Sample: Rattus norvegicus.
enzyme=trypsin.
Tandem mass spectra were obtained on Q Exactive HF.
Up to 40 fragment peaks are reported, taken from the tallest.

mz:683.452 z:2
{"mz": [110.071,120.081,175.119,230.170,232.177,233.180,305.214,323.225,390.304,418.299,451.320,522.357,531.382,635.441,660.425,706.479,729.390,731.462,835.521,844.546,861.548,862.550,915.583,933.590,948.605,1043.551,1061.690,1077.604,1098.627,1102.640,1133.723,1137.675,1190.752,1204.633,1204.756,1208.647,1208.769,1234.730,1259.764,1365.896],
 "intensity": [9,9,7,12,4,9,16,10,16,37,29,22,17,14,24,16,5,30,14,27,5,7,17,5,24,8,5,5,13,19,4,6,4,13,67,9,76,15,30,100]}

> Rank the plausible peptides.
(+304.21)-ILEALAK(+304.21)
Chance of being right: 99%

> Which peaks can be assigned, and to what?
- 305.214: intact tag
- 390.304: a_1
- 418.299: b_1
- 451.320: y_1
- 522.357: y_2
- 531.382: b_2
- 635.441: y_3
- 660.425: b_3
- 706.479: y_4
- 731.462: b_4
- 835.521: y_5
- 844.546: b_5
- 915.583: b_6
- 948.605: y_6
- 1365.896: prec

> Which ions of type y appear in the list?
y1, y2, y3, y4, y5 and y6.